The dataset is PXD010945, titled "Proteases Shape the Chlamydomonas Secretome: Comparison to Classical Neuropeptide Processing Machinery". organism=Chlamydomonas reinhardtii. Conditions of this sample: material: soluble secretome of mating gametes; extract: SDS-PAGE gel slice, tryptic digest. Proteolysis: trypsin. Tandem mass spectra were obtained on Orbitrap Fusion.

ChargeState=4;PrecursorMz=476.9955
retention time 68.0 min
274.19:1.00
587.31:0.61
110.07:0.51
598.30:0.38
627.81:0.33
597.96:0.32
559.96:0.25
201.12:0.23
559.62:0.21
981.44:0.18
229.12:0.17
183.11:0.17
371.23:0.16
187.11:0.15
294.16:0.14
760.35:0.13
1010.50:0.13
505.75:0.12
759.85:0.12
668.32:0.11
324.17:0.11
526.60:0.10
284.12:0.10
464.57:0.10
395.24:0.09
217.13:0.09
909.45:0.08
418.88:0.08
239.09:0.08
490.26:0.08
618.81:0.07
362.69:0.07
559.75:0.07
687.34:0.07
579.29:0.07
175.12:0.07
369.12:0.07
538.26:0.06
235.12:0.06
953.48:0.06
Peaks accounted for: 175.12 -> y1 +R; 274.19 -> y2 +V; 490.26 -> y4 +TD; 587.31 -> y5 +P; 294.16 -> y5++; 362.69 -> y6++ +H; 909.45 -> y9 +GGA; 1010.50 -> y10 +T; 505.75 -> y10++; 579.29 -> y11++ +F; 627.81 -> y12++ +P; 418.88 -> y12+++; 464.57 -> y13+++ +H; 526.60 -> y15+++ +SV; 559.62 -> y16+++ +V; 597.96 -> y17+++ +D; 229.12 -> b2 +LD; 618.81 -> y12-H2O++; 687.34 -> y13-H2O++; 201.12 -> a2; 187.11 -> internal VS; 235.12 -> internal HP; 324.17 -> internal SVH; 110.07 -> imm(H); 559.96 -> y16+++ isotope; 598.30 -> y17+++ isotope
Peptide call: LDVSVHPFTGGAHPTDVR, 99%
Modifications: none; Calculated monoisotopic mass: 1903.9541 Da; Error: -0.6 ppm; Intensity explained: 79%; Bond coverage: 13 of 17; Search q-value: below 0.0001; Species: Chlamydomonas reinhardtii; Order not fixed by the main ion series: S4-V5, G10-A12, T15-D16